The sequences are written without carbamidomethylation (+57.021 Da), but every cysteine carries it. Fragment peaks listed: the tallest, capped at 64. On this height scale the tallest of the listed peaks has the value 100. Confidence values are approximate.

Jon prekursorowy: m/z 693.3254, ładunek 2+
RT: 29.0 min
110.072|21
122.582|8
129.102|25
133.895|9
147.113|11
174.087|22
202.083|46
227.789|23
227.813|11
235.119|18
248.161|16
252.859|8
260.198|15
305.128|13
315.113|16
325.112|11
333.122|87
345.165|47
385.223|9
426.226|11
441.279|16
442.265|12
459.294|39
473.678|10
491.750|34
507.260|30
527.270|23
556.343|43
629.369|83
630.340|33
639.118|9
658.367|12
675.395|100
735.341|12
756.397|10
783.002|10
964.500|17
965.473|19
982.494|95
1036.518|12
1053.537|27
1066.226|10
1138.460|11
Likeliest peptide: NSMAPEKENHTK
Certainty: secure
Modified residues: none | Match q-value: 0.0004 | Protein match: Heme oxygenase 2 (Hmox2, O70252) | Organism: Mus musculus | Neutral mass: 1384.636 Da
Interpreted peaks: 110.072 = imm H | 129.102 = y1-H2O | 147.113 = y1 | 174.087 = a2 | 202.083 = b2 | 248.161 = y2 | 305.128 = a3 | 315.113 = b3-H2O | 333.122 = b3 | 385.223 = y3 | 491.750 = y8^2 | 527.270 = y9^2 | 735.341 = int. PEKENH | 756.397 = y6 | 964.500 = y8-H2O | 965.473 = y8-NH3 | 982.494 = y8 | 1036.518 = y9-NH3 | 1053.537 = y9

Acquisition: Sampled organism(s): Mus musculus. The proteins had been digested by trypsin. Mass spectrometer Orbitrap Exploris 480, fragmentation HCD.